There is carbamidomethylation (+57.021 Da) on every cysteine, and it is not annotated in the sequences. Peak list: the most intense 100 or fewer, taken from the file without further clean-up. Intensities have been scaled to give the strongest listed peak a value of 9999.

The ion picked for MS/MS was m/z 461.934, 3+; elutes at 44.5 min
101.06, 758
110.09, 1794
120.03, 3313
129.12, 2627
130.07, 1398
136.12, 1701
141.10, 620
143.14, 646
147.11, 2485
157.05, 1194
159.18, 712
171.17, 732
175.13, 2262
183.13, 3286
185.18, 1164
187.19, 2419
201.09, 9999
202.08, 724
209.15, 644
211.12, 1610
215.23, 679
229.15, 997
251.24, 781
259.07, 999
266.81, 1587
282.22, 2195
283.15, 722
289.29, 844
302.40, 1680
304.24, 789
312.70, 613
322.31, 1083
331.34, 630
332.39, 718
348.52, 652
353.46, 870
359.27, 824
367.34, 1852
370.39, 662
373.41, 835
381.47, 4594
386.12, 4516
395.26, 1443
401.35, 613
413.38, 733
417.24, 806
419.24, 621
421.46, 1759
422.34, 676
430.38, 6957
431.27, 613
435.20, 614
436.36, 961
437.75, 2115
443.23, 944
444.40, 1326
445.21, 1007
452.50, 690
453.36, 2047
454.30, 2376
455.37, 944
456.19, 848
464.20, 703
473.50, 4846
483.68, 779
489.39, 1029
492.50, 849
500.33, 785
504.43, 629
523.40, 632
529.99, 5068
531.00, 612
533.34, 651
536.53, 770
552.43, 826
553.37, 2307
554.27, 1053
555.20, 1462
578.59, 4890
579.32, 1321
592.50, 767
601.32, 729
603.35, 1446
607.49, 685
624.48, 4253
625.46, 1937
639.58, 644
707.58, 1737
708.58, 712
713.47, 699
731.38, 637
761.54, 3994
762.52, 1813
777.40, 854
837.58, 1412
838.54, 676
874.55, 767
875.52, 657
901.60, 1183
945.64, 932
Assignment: DLPLAIHAVAHAR
Assignment confidence: 0.99
Mods: none
Explained intensity: 42%
Bond coverage: 9 of 12
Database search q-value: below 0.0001
Protein: Alpha-1,3/1,6-mannosyltransferase ALG2 (TGME49_227790, S8F176)
Location: 295-307
Measured neutral mass: 1382.780 Da
Order not shown by the fragments: D1-L2, A10-A12
Marked peaks: 175.13 = y1+ | 454.30 = y4+ | 553.37 = y5+ | 624.48 = y6+ | 761.54 = y7+ | 381.47 = y7++ | 874.55 = y8+ | 437.75 = y8++ | 945.64 = y9+ | 473.50 = y9++ | 529.99 = y10++ | 578.59 = y11++ | 386.12 = y11+++ | 229.15 = b2+ | 211.12 = b2-H2O+ | 492.50 = b10-H2O++ | 201.09 = a2+ | 110.09 = immonium H | 455.37 = y4+ isotope | 554.27 = y5+ isotope | 625.46 = y6+ isotope | 762.52 = y7+ isotope

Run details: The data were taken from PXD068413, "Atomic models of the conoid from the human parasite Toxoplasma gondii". Sample: Toxoplasma gondii. The protease here was trypsin. MS instrument: Orbitrap Eclipse. Fragment m/z values are accurate only to about 0.5.